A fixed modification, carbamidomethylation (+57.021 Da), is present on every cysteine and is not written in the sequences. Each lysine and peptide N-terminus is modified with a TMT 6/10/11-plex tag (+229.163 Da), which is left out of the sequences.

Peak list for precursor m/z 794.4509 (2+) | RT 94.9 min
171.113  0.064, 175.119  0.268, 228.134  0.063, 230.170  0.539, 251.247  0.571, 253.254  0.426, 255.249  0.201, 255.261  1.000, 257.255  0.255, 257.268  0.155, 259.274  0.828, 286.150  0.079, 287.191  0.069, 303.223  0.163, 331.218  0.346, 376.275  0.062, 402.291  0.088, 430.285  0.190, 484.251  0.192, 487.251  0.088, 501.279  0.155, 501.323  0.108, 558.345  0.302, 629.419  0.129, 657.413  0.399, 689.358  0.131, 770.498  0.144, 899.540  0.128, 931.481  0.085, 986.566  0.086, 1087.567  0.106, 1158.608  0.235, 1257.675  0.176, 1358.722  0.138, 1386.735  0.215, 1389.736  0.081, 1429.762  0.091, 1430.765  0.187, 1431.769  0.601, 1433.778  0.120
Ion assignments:
- y1 +R, 175.119
- y4 +PTQ, 501.279
- y6 +ST, 689.358
- y8 +LE, 931.481
- y10 +GV, 1087.567
- y11 +A, 1158.608
- y12 +V, 1257.675
- b1 +T, 331.218
- b2 +V, 430.285
- b3 +A, 501.323
- b4 +G, 558.345
- b5 +V, 657.413
- b6 +L, 770.498
- b7 +E, 899.540
- b8 +S, 986.566
- y2-NH3, 286.150
- y4-NH3, 484.251
- a1, 303.223
- a2, 402.291
- a5, 629.419
- int. VAG, 228.134
- cleaved tag, 230.170
Rank 1: TVAGVLESTPTQR
Confidence: near certain
Formula: C65[13C]4H119N18[15N]O23; Calculated mass: 1586.8831 Da; Intensity explained: 44%; Protein: LIM zinc-binding domain-containing protein (MGAL_10B005440, A0A8B6GV25); Organism: Mytilus galloprovincialis; Precursor neutral mass: 1586.887 Da

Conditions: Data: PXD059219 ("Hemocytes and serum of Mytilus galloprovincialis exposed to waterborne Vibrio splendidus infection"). The sample originates from Mytilus galloprovincialis. The sample: run type: fraction series; material: hemocytes; tmt mix: 5 control and 5 Vibrio splendidus infected pools; fraction: high pH fraction 4. The enzyme used for digestion was trypsin. Source instrument: LTQ Orbitrap Elite.